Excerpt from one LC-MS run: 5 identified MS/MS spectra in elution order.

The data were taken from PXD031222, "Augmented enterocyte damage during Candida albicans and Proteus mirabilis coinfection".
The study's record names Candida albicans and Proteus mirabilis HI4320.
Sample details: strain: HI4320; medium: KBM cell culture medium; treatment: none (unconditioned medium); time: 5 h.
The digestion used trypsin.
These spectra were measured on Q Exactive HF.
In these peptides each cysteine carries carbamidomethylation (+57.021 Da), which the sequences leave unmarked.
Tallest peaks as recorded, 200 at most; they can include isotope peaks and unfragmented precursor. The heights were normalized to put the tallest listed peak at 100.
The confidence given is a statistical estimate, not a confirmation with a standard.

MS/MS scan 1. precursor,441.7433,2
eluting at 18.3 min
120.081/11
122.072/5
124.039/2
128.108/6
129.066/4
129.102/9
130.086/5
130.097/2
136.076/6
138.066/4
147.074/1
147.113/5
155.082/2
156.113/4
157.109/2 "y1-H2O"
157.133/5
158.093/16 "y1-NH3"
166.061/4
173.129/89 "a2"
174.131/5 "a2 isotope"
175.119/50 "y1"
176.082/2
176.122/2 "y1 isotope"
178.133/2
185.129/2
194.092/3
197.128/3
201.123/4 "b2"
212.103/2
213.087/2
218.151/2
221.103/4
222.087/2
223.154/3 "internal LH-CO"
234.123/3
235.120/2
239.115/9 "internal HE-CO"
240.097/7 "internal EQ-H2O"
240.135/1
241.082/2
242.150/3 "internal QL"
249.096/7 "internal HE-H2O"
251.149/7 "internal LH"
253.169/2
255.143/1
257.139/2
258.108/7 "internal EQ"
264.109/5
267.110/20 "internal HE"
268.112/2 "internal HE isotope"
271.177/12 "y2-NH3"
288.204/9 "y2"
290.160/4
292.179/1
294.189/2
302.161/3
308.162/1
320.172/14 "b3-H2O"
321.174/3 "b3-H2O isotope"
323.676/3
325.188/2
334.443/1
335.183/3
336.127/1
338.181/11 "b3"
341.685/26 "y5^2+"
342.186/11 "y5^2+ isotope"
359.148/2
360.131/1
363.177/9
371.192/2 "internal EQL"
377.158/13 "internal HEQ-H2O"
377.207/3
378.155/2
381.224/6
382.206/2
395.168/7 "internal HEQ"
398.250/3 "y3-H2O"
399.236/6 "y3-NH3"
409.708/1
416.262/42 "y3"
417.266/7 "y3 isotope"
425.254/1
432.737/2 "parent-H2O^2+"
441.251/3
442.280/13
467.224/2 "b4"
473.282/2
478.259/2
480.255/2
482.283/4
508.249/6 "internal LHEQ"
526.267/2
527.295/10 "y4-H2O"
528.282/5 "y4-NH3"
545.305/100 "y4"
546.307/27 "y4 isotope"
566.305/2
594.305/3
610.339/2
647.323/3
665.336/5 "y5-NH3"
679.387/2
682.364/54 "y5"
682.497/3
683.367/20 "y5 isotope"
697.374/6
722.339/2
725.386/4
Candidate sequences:
  SLHEQLR (99%)
Formula: C37H63N13O12

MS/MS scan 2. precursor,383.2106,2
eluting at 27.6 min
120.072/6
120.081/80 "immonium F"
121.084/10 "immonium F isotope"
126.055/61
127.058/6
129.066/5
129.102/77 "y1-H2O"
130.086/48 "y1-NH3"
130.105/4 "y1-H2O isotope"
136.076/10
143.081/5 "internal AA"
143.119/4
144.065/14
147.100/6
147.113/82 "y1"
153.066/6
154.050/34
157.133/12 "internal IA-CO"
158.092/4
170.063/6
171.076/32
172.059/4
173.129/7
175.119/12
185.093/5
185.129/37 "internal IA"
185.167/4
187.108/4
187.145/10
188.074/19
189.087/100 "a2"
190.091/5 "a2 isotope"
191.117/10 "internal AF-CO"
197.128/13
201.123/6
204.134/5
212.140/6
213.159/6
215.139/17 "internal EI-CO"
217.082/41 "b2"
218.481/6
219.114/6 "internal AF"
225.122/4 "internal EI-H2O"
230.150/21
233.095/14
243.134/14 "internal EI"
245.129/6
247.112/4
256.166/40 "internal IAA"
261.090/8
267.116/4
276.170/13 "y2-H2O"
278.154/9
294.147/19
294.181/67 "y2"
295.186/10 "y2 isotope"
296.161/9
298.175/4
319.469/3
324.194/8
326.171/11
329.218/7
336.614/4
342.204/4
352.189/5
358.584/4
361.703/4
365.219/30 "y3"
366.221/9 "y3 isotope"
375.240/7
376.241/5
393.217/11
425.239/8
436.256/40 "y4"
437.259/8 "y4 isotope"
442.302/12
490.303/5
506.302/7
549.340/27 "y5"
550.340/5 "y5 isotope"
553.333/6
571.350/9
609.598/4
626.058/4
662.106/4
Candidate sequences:
  SEIAAFK (98%)
Formula: C35H56N8O11

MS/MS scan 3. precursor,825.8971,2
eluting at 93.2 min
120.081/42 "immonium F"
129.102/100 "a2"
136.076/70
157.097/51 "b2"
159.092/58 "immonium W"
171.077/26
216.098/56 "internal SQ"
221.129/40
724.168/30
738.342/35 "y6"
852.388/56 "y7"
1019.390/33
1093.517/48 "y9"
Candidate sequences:
  GVSQWQLNSAEEFR (90%)
Formula: C72H107N21O24

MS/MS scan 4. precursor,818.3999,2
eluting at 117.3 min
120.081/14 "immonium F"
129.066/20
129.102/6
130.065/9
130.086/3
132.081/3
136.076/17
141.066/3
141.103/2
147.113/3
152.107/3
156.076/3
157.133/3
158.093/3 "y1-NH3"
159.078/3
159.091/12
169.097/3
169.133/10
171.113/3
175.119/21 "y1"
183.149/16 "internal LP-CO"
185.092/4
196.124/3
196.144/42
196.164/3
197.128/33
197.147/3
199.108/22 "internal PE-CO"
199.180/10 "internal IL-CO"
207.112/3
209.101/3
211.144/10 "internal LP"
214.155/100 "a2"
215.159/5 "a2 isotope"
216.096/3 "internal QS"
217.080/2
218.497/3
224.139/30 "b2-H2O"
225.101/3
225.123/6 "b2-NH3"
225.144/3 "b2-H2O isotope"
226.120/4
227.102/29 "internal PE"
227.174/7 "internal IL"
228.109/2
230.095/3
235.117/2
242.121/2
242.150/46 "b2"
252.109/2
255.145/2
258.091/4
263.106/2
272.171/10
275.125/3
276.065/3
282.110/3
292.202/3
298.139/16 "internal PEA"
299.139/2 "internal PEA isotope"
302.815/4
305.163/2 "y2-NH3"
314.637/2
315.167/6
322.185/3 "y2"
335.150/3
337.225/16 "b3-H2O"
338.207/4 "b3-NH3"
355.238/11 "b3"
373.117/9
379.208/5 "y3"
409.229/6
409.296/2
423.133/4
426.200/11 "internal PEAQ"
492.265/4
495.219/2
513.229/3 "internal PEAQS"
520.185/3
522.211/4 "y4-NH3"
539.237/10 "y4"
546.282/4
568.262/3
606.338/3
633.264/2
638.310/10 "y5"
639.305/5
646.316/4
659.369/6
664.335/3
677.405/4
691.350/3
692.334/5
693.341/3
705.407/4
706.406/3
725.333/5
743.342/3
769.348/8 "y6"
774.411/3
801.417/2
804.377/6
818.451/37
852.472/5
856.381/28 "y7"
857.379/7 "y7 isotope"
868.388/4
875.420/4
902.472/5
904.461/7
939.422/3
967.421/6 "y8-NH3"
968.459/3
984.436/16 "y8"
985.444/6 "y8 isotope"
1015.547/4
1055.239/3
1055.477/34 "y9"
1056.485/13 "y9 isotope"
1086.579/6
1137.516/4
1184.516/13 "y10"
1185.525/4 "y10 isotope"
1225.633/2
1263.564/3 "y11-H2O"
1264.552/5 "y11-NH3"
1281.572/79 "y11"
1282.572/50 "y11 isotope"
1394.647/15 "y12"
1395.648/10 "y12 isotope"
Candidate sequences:
  QILPEAQSMVCGFR (99%)
Formula: C70H114N20O21S2

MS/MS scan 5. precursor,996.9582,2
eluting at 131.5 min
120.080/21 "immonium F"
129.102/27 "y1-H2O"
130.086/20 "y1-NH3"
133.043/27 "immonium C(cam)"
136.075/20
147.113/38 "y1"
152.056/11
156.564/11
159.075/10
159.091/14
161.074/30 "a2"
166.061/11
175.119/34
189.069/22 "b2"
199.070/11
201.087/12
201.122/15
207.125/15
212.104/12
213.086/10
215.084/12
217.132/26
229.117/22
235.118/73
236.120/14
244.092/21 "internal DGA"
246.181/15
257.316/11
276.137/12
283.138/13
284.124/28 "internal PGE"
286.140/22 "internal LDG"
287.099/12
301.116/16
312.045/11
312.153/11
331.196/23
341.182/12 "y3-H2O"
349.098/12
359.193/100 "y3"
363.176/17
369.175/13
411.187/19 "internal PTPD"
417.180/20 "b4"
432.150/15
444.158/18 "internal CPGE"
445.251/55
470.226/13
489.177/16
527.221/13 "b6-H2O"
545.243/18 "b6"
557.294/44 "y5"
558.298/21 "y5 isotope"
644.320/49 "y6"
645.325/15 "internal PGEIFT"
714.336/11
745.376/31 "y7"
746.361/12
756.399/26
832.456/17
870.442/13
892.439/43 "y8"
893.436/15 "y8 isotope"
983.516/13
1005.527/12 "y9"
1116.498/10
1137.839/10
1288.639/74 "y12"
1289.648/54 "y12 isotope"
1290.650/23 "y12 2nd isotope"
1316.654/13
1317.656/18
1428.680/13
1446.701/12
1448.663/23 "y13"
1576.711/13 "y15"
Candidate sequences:
  GMLDGACPGEIFTSPTPDK (99%)
Formula: C85H133N21O30S2